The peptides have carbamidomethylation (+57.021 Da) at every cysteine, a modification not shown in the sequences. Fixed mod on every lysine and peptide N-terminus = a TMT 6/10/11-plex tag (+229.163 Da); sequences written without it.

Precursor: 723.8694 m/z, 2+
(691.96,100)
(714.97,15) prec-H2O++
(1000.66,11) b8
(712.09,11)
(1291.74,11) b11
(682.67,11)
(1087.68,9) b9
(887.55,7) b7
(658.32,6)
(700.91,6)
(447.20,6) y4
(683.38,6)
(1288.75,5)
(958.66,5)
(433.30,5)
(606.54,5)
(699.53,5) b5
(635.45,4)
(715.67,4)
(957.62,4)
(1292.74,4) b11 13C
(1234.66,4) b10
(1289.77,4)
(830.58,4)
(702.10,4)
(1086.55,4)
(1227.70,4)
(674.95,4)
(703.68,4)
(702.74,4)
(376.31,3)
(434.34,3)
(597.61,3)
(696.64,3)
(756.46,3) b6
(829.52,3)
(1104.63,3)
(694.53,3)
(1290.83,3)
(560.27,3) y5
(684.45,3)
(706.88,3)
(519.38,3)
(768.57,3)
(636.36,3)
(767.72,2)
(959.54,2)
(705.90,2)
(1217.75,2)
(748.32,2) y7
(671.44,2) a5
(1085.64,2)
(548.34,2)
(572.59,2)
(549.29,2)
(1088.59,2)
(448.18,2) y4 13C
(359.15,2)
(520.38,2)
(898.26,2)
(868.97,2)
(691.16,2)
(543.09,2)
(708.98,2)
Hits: {"ELGGLGMLSM(+15.99)GH": 0.99}
Mods: oxidation on M10; Molecular formula: C58[13C]4H104N15[15N]O19S2; Error: +2.3 ppm; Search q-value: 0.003; Protein's organism: Homo sapiens; Measured neutral mass: 1445.724 Da; Cleavage: one end was not made by the enzyme; Stretches of unproven order: E1-L5

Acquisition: The analysed material came from Homo sapiens. Recorded for this sample: run type: fraction series; strain: Jurkat; material: cells; health: T-cell acute lymphoblastic leukemia cell line; time: 4 hours; tmt channels: vehicle (DMSO) x3, ALV1 1 µM, ALV2 1 µM; fraction: 19. Cleaved with trypsin. Spectra from Orbitrap Fusion Lumos, fragmentation method CID. Low-resolution MS/MS; allow 0.5 m/z on fragment masses.